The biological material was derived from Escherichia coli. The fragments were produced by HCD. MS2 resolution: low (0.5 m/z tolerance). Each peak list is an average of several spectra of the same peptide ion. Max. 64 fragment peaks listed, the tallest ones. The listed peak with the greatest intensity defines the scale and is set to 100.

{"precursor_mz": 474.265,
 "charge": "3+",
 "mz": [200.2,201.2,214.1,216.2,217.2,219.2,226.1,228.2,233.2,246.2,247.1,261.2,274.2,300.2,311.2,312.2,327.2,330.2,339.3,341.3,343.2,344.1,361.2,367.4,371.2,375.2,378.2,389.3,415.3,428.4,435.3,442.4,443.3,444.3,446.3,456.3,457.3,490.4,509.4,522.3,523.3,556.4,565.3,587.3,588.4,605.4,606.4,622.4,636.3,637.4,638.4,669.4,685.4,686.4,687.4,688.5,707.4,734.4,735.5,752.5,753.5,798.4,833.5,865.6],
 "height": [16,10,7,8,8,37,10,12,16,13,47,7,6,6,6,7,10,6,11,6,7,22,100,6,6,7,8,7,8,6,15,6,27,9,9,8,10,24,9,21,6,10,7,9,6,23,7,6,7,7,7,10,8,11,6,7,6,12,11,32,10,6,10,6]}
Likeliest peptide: SQQVIIFDTTLR
Estimated confidence: 99%
Theoretical neutral mass: 1419.7722 Da; Explained intensity: 30%; Backbone bonds with an ion: 8 of 11; Organism: Escherichia coli; Residues the ladder does not order: S1-Q2, T10-R12
Fragment matches: {"216.2": "b2", "327.2": "b3-NH3", "344.1": "b3", "389.3": "y3", "415.3": "a4", "443.3": "b4", "444.3": "b4 isotope", "457.3": "b8-H2O^2+", "490.4": "y4", "556.4": "b5", "605.4": "y5", "606.4": "y5 isotope", "669.4": "b6", "734.4": "y6-H2O", "752.5": "y6", "753.5": "y6 isotope", "865.6": "y7"}